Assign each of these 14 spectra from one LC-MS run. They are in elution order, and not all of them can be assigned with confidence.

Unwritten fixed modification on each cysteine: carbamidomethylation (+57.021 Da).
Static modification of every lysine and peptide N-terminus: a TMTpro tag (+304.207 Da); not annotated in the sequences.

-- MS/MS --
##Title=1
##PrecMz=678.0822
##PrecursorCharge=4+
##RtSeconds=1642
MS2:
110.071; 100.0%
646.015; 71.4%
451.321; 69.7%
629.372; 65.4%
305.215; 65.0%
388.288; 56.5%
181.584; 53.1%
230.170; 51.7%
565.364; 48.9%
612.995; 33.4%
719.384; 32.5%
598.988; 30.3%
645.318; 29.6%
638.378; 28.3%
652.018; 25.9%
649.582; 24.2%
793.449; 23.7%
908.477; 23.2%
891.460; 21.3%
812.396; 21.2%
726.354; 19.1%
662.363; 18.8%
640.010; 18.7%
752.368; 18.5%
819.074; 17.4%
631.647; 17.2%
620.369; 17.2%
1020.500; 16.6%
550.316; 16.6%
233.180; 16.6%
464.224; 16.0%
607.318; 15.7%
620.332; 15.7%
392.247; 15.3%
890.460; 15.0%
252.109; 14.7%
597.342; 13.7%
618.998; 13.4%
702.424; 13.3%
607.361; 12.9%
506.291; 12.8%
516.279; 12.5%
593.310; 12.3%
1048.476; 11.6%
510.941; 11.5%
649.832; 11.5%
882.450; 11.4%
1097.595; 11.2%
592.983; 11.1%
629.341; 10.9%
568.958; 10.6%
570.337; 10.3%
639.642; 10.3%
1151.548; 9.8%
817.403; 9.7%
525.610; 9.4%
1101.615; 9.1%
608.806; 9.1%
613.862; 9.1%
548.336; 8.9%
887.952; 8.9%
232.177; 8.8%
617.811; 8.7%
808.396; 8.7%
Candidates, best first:
  SNNSKS(ph)DNHEDNNNK (90%)
  SNNS(ph)KSDNHEDNNNK (5%)
What each peak is (top candidate): y1 451.32 | y2 565.36 | y4 793.45 | y5 908.48 | b1 392.25 | b2 506.29 | b3 620.33 | b5²⁺ 570.34 | y2-NH3 548.34 | y5-H2O 890.46 | y6-NH3 1020.50 | b6-NH3²⁺ 645.32 | b7-H3PO4²⁺ 662.36 | b8-H3PO4²⁺ 719.38 | H immonium 110.07 | intact tag 305.22

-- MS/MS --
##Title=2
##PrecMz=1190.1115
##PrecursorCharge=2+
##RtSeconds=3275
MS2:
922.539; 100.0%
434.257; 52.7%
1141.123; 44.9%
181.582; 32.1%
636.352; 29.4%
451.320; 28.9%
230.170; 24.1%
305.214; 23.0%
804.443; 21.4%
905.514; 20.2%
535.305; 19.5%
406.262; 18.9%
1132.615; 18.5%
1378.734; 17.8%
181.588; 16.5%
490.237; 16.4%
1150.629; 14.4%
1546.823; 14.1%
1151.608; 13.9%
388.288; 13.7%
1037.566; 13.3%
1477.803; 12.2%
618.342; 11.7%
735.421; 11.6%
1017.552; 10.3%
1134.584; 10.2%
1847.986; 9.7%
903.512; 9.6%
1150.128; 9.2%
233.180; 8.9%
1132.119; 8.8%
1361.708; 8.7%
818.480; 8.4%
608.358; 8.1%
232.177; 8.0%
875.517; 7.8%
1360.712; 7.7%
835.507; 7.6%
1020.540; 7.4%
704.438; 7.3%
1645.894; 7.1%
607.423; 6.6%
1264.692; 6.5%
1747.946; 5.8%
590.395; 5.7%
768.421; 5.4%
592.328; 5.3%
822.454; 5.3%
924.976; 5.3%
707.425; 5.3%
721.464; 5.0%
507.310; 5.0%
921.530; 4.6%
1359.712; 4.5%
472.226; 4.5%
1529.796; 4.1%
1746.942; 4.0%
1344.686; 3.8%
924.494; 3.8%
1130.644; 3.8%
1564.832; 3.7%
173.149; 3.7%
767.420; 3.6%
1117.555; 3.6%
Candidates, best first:
  ETTVS(ph)VNINDSNNRK (99%)
What each peak is: y1 451.32 | y2 607.42 | y3 721.46 | y4 835.51 | y5 922.54 | y6 1037.57 | y7 1151.61 | y8 1264.69 | y9 1378.73 | y10 1477.80 | b1 434.26 | b2 535.31 | b3 636.35 | b4 735.42 | y2-NH3 590.40 | y3-NH3 704.44 | y4-NH3 818.48 | y5-NH3 905.51 | y6-NH3 1020.54 | y7-NH3 1134.58 | y9-NH3 1361.71 | y11-H3PO4 1546.82 | y12-H3PO4 1645.89 | y13-H3PO4 1746.94 | y14-H3PO4 1847.99 | y14-H3PO4²⁺ 924.49 | b3-H2O 618.34 | b5-H3PO4 804.44 | b6-H3PO4 903.51 | b7-H3PO4 1017.55 | b8-H3PO4 1130.64 | b10-H3PO4 1359.71 | a1 406.26 | a2 507.31 | a3 608.36 | a4 707.43 | prec-H3PO4²⁺ 1141.12 | internal SNNR 472.23 | intact tag 305.21 | y13-H3PO4 iso1 1747.95

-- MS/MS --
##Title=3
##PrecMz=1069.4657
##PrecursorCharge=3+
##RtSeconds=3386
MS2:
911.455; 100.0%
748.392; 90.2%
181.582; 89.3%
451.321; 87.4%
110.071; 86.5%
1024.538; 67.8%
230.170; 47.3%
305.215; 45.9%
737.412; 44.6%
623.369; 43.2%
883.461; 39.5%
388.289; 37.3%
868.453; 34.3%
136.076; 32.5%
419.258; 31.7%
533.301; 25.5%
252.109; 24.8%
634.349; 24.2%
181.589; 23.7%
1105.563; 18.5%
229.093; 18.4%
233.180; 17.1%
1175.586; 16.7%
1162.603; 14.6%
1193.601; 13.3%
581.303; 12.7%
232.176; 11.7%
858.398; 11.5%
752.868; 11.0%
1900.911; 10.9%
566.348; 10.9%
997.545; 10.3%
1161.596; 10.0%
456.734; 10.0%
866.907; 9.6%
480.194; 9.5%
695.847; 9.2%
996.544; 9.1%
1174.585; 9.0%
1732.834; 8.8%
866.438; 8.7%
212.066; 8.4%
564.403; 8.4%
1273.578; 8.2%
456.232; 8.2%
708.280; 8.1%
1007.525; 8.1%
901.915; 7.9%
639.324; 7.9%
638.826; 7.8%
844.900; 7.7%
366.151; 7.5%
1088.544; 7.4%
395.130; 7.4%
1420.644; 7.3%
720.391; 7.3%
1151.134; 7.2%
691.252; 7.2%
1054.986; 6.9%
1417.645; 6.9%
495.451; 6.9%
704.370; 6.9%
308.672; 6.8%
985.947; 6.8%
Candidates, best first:
  NNTNYIHNNNNNSSS(ph)S(ph)VMNGDK (20%)
  NNTNYIHNNNNNSS(ph)SS(ph)VMNGDK (20%)
  NNTNYIHNNNNNS(ph)SSS(ph)VMNGDK (15%)
  NNTNYIHNNNNNSS(ph)S(ph)SVMNGDK (15%)
  anything else (30%)
What each peak is (top candidate): y1 451.32 | y2 566.35 | y3 623.37 | y4 737.41 | y5 868.45 | b1 419.26 | b2 533.30 | b3 634.35 | b4 748.39 | b5 911.46 | b6 1024.54 | b7 1161.60 | b7²⁺ 581.30 | y4-NH3 720.39 | a5 883.46 | a6 996.54 | internal NN 229.09 | internal HN 252.11 | internal HNN 366.15 | internal HNNN 480.19 | H immonium 110.07 | Y immonium 136.08 | intact tag 305.22 | a6 iso1 997.55

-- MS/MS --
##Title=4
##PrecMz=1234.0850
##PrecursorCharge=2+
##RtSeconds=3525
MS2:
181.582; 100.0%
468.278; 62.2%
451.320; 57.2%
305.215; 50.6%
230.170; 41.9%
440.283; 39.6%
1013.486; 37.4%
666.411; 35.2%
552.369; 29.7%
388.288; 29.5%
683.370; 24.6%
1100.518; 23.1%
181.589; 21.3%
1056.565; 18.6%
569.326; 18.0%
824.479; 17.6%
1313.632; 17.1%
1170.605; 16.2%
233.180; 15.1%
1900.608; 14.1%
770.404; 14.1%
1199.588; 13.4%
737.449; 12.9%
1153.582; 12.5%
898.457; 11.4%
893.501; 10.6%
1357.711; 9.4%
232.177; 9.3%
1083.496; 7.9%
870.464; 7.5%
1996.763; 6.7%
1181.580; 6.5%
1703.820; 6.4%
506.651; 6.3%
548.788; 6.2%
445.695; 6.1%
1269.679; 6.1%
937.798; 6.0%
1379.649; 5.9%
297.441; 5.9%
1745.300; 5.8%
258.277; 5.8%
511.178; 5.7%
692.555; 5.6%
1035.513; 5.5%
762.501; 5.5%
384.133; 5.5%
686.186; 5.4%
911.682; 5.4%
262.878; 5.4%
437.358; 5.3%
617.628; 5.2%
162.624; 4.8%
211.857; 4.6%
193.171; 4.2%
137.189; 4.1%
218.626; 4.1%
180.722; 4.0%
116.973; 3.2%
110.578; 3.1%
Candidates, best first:
  YTNSQDSVNYS(ph)SANTK (98%)
What each peak is: y1 451.32 | y2 552.37 | y3 666.41 | y4 737.45 | y5 824.48 | b1 468.28 | b2 569.33 | b3 683.37 | b4 770.40 | b5 898.46 | b6 1013.49 | b7 1100.52 | b8 1199.59 | b9 1313.63 | y6-H3PO4 893.50 | y7-H3PO4 1056.57 | y8-H3PO4 1170.61 | y9-H3PO4 1269.68 | b7-NH3 1083.50 | b8-H2O 1181.58 | a1 440.28 | a5 870.46 | intact tag 305.22

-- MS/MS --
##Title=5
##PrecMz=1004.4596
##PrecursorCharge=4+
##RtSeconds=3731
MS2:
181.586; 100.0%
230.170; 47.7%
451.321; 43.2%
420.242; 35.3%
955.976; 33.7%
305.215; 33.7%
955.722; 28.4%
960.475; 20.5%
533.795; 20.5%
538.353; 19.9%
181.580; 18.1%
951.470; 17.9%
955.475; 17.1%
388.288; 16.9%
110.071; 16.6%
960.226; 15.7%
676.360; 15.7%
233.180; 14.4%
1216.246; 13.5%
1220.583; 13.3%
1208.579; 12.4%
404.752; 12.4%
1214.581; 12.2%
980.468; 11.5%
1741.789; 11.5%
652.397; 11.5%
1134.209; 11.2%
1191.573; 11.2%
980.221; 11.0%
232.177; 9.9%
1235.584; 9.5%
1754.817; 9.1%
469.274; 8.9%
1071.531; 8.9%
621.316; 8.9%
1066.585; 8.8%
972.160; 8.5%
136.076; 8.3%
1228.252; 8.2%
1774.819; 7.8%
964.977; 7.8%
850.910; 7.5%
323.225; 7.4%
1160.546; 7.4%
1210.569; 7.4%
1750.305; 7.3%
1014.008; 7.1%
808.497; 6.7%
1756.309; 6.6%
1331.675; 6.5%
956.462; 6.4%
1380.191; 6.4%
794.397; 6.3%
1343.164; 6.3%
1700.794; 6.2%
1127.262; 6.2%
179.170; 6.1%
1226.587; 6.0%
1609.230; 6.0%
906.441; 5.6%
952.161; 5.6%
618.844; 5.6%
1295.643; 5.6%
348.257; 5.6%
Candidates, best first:
  DSNS(ph)NKDS(ph)EENVNLNQYNDEERNSK (90%)
What each peak is: y1 451.32 | y2 538.35 | y3 652.40 | y4 808.50 | y4²⁺ 404.75 | y5²⁺ 469.27 | y6 1066.59 | y6²⁺ 533.80 | y8 1295.64 | y11²⁺ 850.91 | y14²⁺ 1014.01 | b1 420.24 | b3 621.32 | y13-H2O²⁺ 955.48 | y17-NH3²⁺ 1191.57 | b6-H3PO4²⁺ 618.84 | b7-H3PO4²⁺ 676.36 | Y immonium 136.08 | intact tag 305.22 | y13-H2O²⁺ iso1 955.98

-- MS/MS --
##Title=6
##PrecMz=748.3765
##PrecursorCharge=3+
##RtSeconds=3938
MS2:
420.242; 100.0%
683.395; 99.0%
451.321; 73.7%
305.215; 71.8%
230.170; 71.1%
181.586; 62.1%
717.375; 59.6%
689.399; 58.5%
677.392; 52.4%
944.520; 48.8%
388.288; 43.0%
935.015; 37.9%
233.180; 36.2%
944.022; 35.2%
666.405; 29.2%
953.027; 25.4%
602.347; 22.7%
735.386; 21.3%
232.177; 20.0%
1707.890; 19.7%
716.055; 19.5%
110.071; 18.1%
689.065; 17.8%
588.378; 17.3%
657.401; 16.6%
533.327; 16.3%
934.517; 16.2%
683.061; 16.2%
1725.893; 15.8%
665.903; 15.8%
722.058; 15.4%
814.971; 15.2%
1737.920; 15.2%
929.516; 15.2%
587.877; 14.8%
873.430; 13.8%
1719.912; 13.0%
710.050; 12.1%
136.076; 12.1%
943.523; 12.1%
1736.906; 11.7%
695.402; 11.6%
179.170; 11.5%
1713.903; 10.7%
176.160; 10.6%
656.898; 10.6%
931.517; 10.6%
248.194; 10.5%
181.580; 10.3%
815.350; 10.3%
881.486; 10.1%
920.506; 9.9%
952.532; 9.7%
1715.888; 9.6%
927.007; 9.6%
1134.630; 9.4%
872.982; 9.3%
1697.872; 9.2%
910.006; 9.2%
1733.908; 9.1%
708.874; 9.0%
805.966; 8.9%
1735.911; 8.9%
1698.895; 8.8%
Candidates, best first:
  DLS(ph)DSS(ph)YQKK (70%)
  DLS(ph)DS(ph)SYQKK (25%)
What each peak is (top candidate): y1 451.32 | y4²⁺ 587.88 | b1 420.24 | b2 533.33 | b4 815.35 | y6-H3PO4²⁺ 665.90 | b3-H3PO4 602.35 | b4-H3PO4 717.38 | Y immonium 136.08 | intact tag 305.22 | y4²⁺ iso1 588.38

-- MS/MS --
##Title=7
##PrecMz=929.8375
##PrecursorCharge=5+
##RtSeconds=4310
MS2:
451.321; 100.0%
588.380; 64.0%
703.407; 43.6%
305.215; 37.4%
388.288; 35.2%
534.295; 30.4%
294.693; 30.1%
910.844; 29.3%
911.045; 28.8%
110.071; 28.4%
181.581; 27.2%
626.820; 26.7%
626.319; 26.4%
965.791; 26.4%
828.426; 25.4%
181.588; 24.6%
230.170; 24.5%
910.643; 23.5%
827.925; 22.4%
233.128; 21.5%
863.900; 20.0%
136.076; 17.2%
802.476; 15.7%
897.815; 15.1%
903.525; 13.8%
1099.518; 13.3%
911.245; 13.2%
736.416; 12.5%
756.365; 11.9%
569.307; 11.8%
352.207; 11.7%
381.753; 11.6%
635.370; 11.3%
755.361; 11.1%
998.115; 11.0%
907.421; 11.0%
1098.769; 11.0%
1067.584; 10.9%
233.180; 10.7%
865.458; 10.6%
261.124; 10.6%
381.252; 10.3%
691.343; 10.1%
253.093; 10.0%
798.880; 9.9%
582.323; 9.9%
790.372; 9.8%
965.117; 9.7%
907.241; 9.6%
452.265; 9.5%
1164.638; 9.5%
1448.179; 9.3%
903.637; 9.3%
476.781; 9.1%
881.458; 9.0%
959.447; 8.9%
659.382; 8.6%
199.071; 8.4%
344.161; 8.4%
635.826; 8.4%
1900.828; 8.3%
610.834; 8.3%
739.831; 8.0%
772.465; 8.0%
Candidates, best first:
  RTNIYDS(ph)DEESESSEETSKDPYSSGPYTVDHK (90%)
What each peak is: y1 451.32 | y2 588.38 | y2²⁺ 294.69 | y3 703.41 | y3²⁺ 352.21 | y4 802.48 | y5 903.53 | y5²⁺ 452.27 | y7²⁺ 582.32 | y8²⁺ 610.83 | y12²⁺ 827.93 | y24³⁺ 1099.52 | b5²⁺ 476.78 | b6 1067.58 | b6²⁺ 534.30 | b9²⁺ 739.83 | b19³⁺ 959.45 | b3-NH3 659.38 | b4-NH3 772.47 | b8-H3PO4²⁺ 626.32 | b10-H3PO4²⁺ 755.36 | b11-H3PO4²⁺ 798.88 | internal PY-CO 233.13 | internal DH 253.09 | internal PY 261.12 | internal SKD 635.37 | internal TSKD 736.42 | H immonium 110.07 | Y immonium 136.08 | intact tag 305.22 | b8-H3PO4²⁺ iso1 626.82 | y12²⁺ iso1 828.43

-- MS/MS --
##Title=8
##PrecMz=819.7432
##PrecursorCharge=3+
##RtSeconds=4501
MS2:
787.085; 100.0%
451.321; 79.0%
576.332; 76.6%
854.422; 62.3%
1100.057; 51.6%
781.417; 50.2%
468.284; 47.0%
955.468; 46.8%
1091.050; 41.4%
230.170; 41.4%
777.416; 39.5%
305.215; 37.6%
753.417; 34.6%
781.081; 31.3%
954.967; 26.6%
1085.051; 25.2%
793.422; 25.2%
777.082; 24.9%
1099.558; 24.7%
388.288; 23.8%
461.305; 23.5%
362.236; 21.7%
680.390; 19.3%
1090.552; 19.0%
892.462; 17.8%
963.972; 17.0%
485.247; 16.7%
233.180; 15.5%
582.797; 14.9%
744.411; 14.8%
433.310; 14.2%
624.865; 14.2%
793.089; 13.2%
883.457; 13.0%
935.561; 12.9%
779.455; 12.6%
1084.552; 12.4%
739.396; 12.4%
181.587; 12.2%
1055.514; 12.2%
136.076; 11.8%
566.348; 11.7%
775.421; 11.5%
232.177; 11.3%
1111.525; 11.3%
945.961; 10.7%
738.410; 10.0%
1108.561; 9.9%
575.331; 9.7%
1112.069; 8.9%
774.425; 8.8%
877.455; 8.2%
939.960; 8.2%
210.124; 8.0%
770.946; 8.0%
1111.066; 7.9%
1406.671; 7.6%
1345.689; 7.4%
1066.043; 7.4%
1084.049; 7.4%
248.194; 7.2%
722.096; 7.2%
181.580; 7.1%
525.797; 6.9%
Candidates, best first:
  GVDYDTSS(ph)VVDRVNDK (55%)
  GVDYDTS(ph)SVVDRVNDK (40%)
What each peak is (top candidate): y1 451.32 | y2 566.35 | y3 680.39 | y4 779.46 | y5 935.56 | y5²⁺ 468.28 | y6²⁺ 525.80 | y7²⁺ 575.33 | y8²⁺ 624.87 | b1 362.24 | b2 461.31 | b3 576.33 | b4 739.40 | b5 854.42 | b6 955.47 | y11-H3PO4²⁺ 753.42 | y13-H3PO4²⁺ 892.46 | b8-H3PO4 1111.53 | b15-H3PO4²⁺ 954.97 | a2 433.31 | prec-H3PO4³⁺ 787.09 | internal DRVN 485.25 | Y immonium 136.08 | intact tag 305.22

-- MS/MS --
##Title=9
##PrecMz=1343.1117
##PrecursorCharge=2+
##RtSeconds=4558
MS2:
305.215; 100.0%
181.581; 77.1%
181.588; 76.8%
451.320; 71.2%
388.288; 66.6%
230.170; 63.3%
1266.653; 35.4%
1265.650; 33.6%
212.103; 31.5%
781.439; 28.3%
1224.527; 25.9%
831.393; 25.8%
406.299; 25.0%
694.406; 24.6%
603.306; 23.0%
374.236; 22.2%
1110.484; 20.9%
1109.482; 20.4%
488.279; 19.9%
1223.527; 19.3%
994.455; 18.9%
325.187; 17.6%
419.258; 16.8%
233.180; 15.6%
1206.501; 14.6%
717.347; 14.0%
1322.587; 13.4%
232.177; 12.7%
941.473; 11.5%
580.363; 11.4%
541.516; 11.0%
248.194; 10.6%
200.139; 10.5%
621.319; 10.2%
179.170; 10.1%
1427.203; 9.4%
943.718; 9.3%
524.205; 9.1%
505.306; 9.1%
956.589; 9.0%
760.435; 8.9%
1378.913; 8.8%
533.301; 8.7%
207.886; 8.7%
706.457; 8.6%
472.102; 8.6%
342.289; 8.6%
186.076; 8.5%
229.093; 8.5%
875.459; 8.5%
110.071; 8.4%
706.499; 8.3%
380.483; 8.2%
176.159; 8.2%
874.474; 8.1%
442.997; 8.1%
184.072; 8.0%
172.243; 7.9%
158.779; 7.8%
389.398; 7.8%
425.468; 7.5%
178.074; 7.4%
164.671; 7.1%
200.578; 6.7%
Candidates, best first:
  S(ph)NDNNYDNVPNICSNEK (99%)
What each peak is: y1 451.32 | y2 580.36 | y3 694.41 | y4 781.44 | y5 941.47 | y8 1265.65 | b2-H3PO4 488.28 | b3-H3PO4 603.31 | b4-H3PO4 717.35 | b5-H3PO4 831.39 | b6-H3PO4 994.46 | b7-H3PO4 1109.48 | b8-H3PO4 1223.53 | b9-H3PO4 1322.59 | internal PNI 325.19 | intact tag 305.22 | b7-H3PO4 iso1 1110.48 | b8-H3PO4 iso1 1224.53 | y8 iso1 1266.65

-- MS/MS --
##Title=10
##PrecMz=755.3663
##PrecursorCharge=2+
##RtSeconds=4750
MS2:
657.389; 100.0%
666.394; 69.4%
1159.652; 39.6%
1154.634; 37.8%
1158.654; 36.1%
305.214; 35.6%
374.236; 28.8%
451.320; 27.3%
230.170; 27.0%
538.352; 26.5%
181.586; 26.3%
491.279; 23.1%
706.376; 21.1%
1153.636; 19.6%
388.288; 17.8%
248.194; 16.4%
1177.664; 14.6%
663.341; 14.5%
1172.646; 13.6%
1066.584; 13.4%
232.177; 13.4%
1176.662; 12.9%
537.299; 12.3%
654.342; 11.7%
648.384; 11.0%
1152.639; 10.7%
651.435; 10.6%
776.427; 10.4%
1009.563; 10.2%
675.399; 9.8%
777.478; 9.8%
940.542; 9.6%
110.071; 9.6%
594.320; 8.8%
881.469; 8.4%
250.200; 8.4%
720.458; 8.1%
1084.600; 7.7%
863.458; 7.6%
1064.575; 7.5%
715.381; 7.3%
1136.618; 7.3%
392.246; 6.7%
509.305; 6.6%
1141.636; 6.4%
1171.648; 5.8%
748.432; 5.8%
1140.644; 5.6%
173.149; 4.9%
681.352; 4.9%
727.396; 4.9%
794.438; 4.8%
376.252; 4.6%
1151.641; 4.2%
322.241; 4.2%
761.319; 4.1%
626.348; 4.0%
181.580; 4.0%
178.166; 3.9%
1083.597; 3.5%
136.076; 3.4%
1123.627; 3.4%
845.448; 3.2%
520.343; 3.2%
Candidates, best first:
  S(ph)YGS(ph)LSK (95%)
What each peak is: y1 451.32 | y2 538.35 | y3 651.44 | y2-H2O 520.34 | y4-H3PO4 720.46 | y5-H3PO4 777.48 | y6-H3PO4 940.54 | b2-H3PO4 537.30 | b3-H3PO4 594.32 | b4-H3PO4 761.32 | prec-H3PO4²⁺ 706.38 | Y immonium 136.08 | intact tag 305.21

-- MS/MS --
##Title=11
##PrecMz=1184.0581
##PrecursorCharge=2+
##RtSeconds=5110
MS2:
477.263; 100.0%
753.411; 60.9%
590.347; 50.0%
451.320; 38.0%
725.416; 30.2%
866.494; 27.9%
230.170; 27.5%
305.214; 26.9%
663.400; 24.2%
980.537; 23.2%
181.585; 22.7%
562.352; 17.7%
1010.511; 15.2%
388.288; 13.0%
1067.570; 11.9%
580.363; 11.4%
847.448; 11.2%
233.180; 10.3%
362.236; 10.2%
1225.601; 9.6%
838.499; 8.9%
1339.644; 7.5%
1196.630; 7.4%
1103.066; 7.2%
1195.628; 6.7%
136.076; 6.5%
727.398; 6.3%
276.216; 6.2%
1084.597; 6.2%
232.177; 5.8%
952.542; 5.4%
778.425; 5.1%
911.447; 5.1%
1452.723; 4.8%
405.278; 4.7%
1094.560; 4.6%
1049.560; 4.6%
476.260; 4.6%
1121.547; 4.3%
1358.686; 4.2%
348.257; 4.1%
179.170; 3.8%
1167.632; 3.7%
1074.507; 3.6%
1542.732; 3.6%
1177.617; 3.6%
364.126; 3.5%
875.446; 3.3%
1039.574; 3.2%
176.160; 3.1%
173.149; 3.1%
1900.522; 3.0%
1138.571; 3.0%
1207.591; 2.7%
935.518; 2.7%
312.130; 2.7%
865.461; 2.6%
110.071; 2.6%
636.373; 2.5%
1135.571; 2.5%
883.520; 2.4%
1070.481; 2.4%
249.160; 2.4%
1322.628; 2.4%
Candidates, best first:
  GDLYLNSQYS(ph)DM(ox)EK (99%)
What each peak is: y1 451.32 | y2 580.36 | y3 727.40 | b1 362.24 | b2 477.26 | b3 590.35 | b4 753.41 | b5 866.49 | b6 980.54 | b7 1067.57 | b8 1195.63 | b9 1358.69 | y3-CH4SO 663.40 | y4-CH4SO 778.43 | y5-H3PO4 911.45 | y6-H3PO4 1074.51 | b7-H2O 1049.56 | b8-H2O 1177.62 | b11-H3PO4 1542.73 | a3 562.35 | a4 725.42 | a5 838.50 | a6 952.54 | a7 1039.57 | a8 1167.63 | Y immonium 136.08 | intact tag 305.21 | b8 iso1 1196.63

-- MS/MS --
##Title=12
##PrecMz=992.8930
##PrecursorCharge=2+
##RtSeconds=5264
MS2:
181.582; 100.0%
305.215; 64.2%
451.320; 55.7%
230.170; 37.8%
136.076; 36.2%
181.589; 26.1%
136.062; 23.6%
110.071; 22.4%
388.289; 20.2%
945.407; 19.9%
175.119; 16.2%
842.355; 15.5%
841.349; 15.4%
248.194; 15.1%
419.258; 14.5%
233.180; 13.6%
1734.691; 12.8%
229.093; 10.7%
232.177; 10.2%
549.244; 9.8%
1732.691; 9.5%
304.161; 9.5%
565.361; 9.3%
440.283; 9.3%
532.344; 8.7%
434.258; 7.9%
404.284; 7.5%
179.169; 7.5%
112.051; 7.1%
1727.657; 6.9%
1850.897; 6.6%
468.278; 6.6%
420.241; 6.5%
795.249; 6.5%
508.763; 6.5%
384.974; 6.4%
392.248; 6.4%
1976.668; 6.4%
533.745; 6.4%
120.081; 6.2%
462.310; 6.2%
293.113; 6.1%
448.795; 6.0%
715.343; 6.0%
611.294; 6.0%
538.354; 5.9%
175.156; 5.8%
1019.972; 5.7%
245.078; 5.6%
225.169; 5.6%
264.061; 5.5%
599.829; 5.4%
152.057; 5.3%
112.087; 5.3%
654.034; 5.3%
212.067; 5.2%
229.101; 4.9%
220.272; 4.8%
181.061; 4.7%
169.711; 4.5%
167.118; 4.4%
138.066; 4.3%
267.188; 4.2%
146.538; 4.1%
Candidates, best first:
  YCSFS(ph)DYEMNER (85%)
  anything else (15%)
What each peak is: y1 175.12 | y2 304.16 | y4 549.24 | y6 841.35 | b1 468.28 | b3 715.34 | a1 440.28 | R-NH3 immonium 112.09 | F immonium 120.08 | Y immonium 136.08 | intact tag 305.22 | y6 iso1 842.36

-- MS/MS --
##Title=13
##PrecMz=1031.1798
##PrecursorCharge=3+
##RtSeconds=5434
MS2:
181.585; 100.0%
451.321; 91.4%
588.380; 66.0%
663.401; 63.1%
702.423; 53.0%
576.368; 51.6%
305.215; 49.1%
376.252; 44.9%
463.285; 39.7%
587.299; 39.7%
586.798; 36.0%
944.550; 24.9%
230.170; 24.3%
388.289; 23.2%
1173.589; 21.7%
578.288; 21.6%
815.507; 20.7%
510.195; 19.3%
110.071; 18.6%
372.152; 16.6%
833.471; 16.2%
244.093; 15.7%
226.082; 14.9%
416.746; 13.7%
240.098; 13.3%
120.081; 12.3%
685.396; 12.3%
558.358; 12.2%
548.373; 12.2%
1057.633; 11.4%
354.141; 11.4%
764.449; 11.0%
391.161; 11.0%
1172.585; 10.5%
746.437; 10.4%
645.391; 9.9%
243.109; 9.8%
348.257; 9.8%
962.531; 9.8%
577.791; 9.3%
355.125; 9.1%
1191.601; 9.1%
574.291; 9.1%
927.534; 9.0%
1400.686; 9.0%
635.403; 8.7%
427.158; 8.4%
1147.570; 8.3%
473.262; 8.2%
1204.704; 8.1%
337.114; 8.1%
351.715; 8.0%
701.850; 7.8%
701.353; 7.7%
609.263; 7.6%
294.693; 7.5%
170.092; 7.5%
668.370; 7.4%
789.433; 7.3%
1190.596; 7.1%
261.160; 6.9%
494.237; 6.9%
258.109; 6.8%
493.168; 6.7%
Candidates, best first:
  ASLSTS(ph)QNDVEQNEFIEINHK (95%)
What each peak is: y1 451.32 | y2 588.38 | y2²⁺ 294.69 | y3 702.42 | y3²⁺ 351.72 | y4 815.51 | y5 944.55 | y6 1057.63 | y7 1204.70 | b1 376.25 | b2 463.29 | b3 576.37 | b4 663.40 | b5 764.45 | y3-NH3 685.40 | b3-H2O 558.36 | b4-H2O 645.39 | b5-H2O 746.44 | b6-H3PO4 833.47 | b9-H3PO4 1190.60 | a1 348.26 | a3 548.37 | a4 635.40 | internal NE-H2O 226.08 | internal EQ-H2O 240.10 | internal QN 243.11 | internal NE 244.09 | internal EQ 258.11 | internal FI 261.16 | internal EQN-H2O 354.14 | internal EQN 372.15 | internal NEF 391.16 | internal EINH 494.24 | H immonium 110.07 | F immonium 120.08 | intact tag 305.22 | b9-H3PO4 iso1 1191.60

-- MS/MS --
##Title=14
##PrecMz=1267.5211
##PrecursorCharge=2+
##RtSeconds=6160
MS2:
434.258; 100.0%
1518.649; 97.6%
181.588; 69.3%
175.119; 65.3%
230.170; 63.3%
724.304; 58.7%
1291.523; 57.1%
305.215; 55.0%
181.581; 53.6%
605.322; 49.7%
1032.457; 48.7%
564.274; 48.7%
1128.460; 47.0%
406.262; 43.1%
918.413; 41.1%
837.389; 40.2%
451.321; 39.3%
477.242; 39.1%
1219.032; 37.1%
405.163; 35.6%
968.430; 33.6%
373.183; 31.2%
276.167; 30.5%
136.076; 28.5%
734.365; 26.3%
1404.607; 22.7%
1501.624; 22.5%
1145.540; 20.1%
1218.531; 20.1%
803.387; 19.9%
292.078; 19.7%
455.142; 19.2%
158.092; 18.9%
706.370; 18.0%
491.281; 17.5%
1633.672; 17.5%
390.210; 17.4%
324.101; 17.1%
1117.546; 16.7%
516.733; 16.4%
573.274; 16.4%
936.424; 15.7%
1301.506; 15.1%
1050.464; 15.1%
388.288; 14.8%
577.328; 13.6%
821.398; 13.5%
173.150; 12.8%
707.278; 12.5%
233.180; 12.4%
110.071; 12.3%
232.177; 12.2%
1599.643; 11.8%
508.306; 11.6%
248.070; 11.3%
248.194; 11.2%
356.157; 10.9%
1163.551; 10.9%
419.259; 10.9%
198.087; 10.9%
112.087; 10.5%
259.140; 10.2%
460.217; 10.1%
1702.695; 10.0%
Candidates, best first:
  EGNES(ph)DNIYCMLCSSNTR (99%)
What each peak is: y1 175.12 | y2 276.17 | y3 390.21 | y4 477.24 | y5 564.27 | y6 724.30 | y7 837.39 | y8 968.43 | y9 1128.46 | y10 1291.52 | y11 1404.61 | y12 1518.65 | y13 1633.67 | b1 434.26 | b2 491.28 | b3 605.32 | b4 734.37 | y1-NH3 158.09 | y2-NH3 259.14 | y3-NH3 373.18 | y4-NH3 460.22 | y6-NH3 707.28 | y12-NH3 1501.62 | y14-H3PO4 1702.70 | b5-H3PO4 803.39 | b6-H3PO4 918.41 | b7-H3PO4 1032.46 | b8-H3PO4 1145.54 | a1 406.26 | a3 577.33 | a4 706.37 | prec-H3PO4²⁺ 1218.53 | internal CS 248.07 | internal CM 292.08 | internal YC 324.10 | internal CML 405.16 | internal YCM 455.14 | R-NH3 immonium 112.09 | Y immonium 136.08 | intact tag 305.22 | prec-H3PO4²⁺ iso1 1219.03

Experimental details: The sample was taken from Plasmodium falciparum 3D7. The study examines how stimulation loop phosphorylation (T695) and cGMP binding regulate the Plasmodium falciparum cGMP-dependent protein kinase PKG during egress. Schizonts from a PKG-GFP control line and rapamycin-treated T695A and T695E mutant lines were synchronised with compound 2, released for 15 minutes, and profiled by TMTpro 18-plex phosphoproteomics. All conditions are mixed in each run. Conditions of this sample: strain: 3D7; material: schizonts; treatment: compound 2 for 2 h then washout for 15 min; extract: phosphopeptides (SMOAC TiO2 and Fe-NTA), high pH reversed-phase fraction; tmt mix: PKG-GFP control, pkg T695A and pkg T695E lines (rapamycin treated), 3 biological x 2 technical replicates; fraction: 4. Digestion was done with trypsin. Tandem mass spectra were obtained on Orbitrap Eclipse by means of HCD fragmentation.